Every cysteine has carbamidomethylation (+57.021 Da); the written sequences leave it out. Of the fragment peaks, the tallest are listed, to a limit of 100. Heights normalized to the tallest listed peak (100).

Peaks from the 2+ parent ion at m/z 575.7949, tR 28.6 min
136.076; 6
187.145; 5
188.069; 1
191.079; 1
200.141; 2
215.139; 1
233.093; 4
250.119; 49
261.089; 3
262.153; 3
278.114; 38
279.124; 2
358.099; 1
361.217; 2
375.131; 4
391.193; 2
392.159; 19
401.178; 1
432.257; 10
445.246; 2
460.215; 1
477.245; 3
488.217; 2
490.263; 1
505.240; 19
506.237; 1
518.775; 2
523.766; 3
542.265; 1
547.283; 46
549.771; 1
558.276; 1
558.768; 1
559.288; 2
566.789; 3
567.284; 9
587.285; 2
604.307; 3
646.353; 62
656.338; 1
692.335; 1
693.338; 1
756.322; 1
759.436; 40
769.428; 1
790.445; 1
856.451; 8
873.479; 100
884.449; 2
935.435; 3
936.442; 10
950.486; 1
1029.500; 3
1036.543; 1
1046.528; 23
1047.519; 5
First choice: NYNLVDAVSR - 99%
Modifications: none
Share of listed intensity explained: 83%
Bond coverage: 8 of 9
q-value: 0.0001
Order not fixed by the main ion series: S9-R10
Identified fragments:
136.076: immonium Y
250.119: a2
261.089: b2-NH3
262.153: y2
278.114: b2
361.217: y3
375.131: b3-NH3
392.159: b3
432.257: y4
477.245: a4
488.217: b4-NH3
490.263: int(YNLV)
505.240: b4
518.775: y9++
547.283: y5
566.789: precursor-H2O++
567.284: precursor-NH3++
587.285: b5-NH3
604.307: b5
646.353: y6
759.436: y7
856.451: y8-NH3
873.479: y8
1036.543: y9

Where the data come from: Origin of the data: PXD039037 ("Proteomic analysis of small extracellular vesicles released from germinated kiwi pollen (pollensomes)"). Sample species: Actinidia chinensis. EVs pelleted by ultracentrifugation (100000 g) from germination medium, lysed in RIPA, S-trap trypsin digestion, RP-HPLC (C18 microflow) on TripleTOF 6600+, data-dependent acquisition (Top 30). Recorded for this sample: material: extracellular vesicles from pollen; treatment: germinated pollen; medium: germination medium (10% sucrose, boric acid, calcium nitrate). The protein sample was treated with trypsin for digestion. Which instrument? TripleTOF 6600.